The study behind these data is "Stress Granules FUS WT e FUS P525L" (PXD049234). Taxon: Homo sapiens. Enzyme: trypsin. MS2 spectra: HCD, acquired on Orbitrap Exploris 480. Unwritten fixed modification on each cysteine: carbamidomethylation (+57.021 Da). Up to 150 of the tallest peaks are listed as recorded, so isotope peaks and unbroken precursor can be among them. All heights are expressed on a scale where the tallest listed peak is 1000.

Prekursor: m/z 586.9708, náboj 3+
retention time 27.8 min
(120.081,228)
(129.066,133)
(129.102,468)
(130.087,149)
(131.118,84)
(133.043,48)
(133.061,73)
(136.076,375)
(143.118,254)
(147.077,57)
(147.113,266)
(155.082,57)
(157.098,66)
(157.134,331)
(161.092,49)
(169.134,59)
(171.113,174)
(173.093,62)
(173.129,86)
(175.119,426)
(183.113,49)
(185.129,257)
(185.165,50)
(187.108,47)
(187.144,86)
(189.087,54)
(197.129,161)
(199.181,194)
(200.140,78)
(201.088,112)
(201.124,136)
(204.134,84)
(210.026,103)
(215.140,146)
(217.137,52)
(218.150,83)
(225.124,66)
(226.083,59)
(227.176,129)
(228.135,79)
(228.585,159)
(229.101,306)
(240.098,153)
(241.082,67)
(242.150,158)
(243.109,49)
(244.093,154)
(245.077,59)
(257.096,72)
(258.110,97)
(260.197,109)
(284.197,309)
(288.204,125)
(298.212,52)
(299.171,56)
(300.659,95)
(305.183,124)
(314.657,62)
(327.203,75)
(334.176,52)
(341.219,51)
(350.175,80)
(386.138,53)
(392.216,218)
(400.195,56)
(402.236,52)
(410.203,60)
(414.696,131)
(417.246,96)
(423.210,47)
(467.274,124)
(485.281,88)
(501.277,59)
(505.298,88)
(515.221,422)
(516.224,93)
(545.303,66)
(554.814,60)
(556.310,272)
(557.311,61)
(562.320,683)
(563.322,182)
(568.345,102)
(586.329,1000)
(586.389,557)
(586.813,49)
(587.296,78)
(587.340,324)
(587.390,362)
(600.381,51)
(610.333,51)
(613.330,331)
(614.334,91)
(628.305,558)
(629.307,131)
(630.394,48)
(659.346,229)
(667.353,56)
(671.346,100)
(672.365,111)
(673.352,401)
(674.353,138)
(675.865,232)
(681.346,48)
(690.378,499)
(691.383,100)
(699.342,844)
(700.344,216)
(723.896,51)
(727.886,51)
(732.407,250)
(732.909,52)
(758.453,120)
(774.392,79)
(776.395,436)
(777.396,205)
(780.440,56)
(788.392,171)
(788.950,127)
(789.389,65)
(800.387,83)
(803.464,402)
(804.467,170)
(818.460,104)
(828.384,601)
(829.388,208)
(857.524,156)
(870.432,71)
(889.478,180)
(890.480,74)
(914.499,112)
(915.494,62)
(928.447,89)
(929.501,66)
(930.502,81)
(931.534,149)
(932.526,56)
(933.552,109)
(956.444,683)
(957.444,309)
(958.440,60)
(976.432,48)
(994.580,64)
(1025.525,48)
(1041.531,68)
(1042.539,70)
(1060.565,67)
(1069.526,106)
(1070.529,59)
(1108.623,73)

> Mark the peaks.
y1 +K (147.113), y2 +A (218.150), y3 +S (305.183), y4 +S (392.216), y5 +L (505.298), y6 +G (562.320), y7 +Q (690.378), y8 +L (803.464), y8²⁺ (402.236), y10 +EQ (1060.565), b3 +DRQ (400.195), b4 +D (515.221), b5 +L (628.305), b5²⁺ (314.657), b6 +A (699.342), b6²⁺ (350.175), b7 +E (828.384), b7²⁺ (414.696), b8 +Q (956.444), b9 +L (1069.526), y1-H2O (129.102), y1-NH3 (130.087), y2-H2O (200.140), y2-NH3 (201.124), y7-H2O (672.365), y7-NH3 (673.352), y9-NH3 (914.499), a6 (671.346), a7 (800.387), a8 (928.447), a9 (1041.531), int(GL-CO) (143.118), int(LA-CO) (157.134), int(GL) (171.113), int(AE-CO) (173.093), int(LA) (185.129), int(AE) (201.088), int(EQ-H2O) (240.098), int(QL) (242.150), int(QD) (244.093), int(EQ) (258.110), int(LQG) (299.171), b4 isotope (516.224), y6 isotope (563.322), b5 isotope (629.307), y7-NH3 isotope (674.353), y7 isotope (691.383), b6 isotope (700.344), y8 isotope (804.467), b7 isotope (829.388), y9-NH3 isotope (915.494), b8 isotope (957.444), b8 2nd isotope (958.440), a9 isotope (1042.539), b9 isotope (1070.529)

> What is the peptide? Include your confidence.
DRQDLAEQLQGLSSAK (prob. 99%)